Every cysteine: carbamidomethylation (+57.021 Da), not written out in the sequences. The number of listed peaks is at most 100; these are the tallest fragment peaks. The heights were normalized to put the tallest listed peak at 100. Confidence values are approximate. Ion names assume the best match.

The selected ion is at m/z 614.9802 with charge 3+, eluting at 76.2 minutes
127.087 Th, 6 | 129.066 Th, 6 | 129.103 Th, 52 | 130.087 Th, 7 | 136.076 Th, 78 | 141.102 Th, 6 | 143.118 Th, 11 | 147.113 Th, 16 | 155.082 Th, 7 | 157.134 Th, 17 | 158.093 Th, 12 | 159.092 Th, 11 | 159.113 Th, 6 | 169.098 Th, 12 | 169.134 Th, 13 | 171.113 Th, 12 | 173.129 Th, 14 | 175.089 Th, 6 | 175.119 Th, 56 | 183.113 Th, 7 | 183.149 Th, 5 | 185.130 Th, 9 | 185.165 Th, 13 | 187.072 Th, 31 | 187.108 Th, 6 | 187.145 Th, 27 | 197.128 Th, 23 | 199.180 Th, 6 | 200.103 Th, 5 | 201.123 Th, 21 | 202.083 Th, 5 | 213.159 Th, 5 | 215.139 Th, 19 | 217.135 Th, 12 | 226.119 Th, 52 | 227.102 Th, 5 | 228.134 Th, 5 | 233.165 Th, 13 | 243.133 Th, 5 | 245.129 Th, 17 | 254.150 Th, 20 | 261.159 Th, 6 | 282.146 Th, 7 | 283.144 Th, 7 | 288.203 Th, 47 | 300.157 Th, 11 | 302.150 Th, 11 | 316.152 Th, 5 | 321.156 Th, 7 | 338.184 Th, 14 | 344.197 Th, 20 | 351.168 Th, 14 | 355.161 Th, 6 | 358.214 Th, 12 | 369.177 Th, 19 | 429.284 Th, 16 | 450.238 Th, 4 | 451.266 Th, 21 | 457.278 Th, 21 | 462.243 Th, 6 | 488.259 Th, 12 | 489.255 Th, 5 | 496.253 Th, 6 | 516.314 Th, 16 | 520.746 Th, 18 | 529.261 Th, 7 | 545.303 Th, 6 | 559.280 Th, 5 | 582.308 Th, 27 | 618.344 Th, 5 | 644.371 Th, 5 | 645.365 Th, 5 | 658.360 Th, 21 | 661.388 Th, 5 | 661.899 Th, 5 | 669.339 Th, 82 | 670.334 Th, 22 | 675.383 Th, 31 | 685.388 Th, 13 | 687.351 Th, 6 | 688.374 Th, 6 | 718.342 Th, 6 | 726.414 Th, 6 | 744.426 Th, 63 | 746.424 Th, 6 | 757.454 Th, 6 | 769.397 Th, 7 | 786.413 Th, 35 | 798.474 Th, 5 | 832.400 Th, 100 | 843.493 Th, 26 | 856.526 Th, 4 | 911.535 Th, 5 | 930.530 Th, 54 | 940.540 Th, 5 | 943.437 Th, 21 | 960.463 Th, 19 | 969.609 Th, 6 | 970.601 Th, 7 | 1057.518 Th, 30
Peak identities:
y1 +R	175.119
y2 +Y	338.184
y3 +L	451.266
y4 +M	582.308
y5 +S	669.339
y6 +Y	832.400
y7 +Q	960.463
y8 +P	1057.518
y8(2+)	529.261
b2 +VP	197.128
b3 +F	344.197
b4 +I	457.278
b6 +SN	658.360
b7 +Q	786.413
y1-NH3	158.093
y2-NH3	321.156
y4-NH3(2+)	283.144
y7-NH3	943.437
y8-NH3(2+)	520.746
b7-NH3	769.397
a2	169.134
a4	429.284
internal PFI	358.214
internal PFISNQ	687.351
imm Y	136.076
Peptide call: VPFISNQPQYSMLYR (prob. 99%)
Formula: C85H127N21O23S
Monoisotopic mass: 1841.9134 Da
Error: +2.9 ppm
Cleavages seen: 12 of 14
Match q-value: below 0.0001
Protein match: Oxidoreductase, aldo/keto reductase family (MXAN_6482, Q1CYB9)
Protein's organism: Myxococcus xanthus
Neutral mass: 1841.919 Da
Stretches of unproven order: V1-P2, S5-N6

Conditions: The sample was obtained from Myxococcus xanthus DK 1622. Sample conditions: strain: DK1622 derivative. enzyme=trypsin. Instrument of acquisition: Q Exactive.